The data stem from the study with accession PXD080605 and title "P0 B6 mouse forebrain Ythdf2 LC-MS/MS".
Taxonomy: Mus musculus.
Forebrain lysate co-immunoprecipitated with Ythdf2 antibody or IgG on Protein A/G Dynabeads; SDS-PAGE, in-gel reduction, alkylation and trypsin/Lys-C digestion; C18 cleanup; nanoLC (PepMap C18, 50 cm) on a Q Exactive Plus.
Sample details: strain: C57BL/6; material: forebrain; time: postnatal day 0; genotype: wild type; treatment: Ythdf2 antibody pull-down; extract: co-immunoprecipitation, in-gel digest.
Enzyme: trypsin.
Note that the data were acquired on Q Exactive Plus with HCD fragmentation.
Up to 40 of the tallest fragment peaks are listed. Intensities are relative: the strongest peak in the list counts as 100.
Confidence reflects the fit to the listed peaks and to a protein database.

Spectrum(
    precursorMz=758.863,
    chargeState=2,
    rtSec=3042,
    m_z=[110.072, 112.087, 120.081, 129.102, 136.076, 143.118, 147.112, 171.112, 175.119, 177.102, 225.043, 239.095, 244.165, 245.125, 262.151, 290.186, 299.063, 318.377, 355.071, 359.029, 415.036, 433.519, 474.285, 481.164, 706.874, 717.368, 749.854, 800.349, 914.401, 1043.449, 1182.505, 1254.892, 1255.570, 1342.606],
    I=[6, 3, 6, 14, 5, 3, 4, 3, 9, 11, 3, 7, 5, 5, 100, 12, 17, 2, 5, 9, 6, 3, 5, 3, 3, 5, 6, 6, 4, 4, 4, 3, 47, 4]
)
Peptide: (cam)-FLRENPYYDSR
Match confidence: 65%
Other contenders: another sequence or form [35%]
Observed mass: 1515.711 Da
Peak annotations:
- 112.087: imm(R-NH3)
- 120.081: imm(F)
- 136.076: imm(Y)
- 175.119: y1
- 177.102: a1
- 245.125: y2-NH3
- 262.151: y2
- 290.186: a2
- 474.285: b3
- 717.368: b5
- 749.854: prec-H2O^2
- 800.349: y6
- 914.401: y7
- 1043.449: y8
- 1182.505: y9-NH3
- 1255.570: b9
- 1342.606: b10